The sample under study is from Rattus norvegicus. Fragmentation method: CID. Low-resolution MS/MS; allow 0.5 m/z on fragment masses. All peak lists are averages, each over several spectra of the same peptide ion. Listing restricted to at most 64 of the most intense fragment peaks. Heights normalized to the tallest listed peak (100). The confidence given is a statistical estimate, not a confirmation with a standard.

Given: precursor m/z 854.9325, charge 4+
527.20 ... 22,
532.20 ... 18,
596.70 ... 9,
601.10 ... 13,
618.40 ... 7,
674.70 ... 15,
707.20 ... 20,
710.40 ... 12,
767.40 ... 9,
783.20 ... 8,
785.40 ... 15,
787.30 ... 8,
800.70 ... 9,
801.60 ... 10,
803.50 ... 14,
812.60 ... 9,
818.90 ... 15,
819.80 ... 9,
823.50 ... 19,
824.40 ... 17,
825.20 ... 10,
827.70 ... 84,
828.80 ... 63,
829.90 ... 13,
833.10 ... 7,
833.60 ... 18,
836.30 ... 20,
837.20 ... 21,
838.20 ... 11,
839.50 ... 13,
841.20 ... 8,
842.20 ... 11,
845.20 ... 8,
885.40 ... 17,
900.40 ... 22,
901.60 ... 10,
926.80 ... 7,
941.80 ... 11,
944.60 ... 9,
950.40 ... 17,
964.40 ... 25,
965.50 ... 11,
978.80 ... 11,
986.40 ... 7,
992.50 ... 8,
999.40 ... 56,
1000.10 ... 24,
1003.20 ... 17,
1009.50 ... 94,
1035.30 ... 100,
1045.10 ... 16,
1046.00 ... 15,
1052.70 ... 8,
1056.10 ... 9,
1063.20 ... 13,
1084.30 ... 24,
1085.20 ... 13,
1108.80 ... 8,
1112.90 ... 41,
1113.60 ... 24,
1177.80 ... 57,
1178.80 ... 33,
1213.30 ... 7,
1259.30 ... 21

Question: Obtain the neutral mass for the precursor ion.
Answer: The calculation (m/z − 1.00728) × 4 returns 3415.701 Da.

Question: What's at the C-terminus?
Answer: Lysine, i.e. K.

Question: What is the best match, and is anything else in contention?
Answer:
  ERALIDMYAEGVADLDEIVLHYPYIPPGEK - 99%

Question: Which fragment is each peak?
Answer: 1035.30 y18++; 1177.80 y21++ or b21++; 999.40 y17++; 1112.90 y20++; 964.40 b25+++ or a8; 527.20 y5; 900.40 y8; 1259.30 b22++; 532.20 b9++ or y9++; 885.40 y15++; 1003.20 b18++; 803.50 y7; 710.40 b13++; 901.60 y8 isotope; 1052.70 b19++; 992.50 b8; 1213.30 y22++; 926.80 b24+++